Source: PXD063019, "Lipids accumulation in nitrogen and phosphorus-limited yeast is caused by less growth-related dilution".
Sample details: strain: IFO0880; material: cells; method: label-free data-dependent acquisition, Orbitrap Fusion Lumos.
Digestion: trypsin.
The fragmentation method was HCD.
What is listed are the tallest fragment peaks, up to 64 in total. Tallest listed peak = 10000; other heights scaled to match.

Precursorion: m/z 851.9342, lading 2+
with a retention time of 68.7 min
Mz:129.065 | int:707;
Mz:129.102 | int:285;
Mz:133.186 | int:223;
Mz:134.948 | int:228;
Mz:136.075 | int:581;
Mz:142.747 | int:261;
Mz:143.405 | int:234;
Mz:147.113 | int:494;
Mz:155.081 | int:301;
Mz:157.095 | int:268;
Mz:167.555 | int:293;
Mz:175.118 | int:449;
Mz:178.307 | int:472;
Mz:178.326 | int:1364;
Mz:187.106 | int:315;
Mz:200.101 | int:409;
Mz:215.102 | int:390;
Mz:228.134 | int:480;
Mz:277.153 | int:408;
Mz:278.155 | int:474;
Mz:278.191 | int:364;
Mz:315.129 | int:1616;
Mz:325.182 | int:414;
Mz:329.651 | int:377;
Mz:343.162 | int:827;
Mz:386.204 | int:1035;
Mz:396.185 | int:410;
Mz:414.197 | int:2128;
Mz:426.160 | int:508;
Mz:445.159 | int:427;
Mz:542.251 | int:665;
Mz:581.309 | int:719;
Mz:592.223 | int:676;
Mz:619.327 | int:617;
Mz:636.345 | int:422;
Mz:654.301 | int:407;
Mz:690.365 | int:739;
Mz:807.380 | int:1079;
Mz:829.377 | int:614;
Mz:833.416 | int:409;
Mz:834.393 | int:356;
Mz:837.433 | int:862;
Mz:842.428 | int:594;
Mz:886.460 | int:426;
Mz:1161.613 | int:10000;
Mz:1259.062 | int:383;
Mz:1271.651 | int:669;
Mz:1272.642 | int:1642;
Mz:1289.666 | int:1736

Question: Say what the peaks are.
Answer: 147.113 (y1 +K), 619.327 (y5), 690.365 (y6 +A), 837.433 (y7 +F), 1161.613 (y10 +PNL), 581.309 (y10++), 1289.666 (y11 +Q), 129.065 (b2 +GA), 200.101 (b3 +A), 315.129 (b4 +D), 414.197 (b5 +V), 542.251 (b6 +Q), 129.102 (y1-H2O), 1271.651 (y11-H2O), 1272.642 (y11-NH3), 396.185 (b5-H2O), 386.204 (a5), 187.106 (int DV-CO), 215.102 (int DV), 228.134 (int VQ), 343.162 (int DVQ)

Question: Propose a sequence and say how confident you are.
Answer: GAADVQPNLFATELEK (prob. 0.99)

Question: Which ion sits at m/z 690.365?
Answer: Identity of m/z 690.365: y6 - the last 6 residues (ATELEK), charge 1+.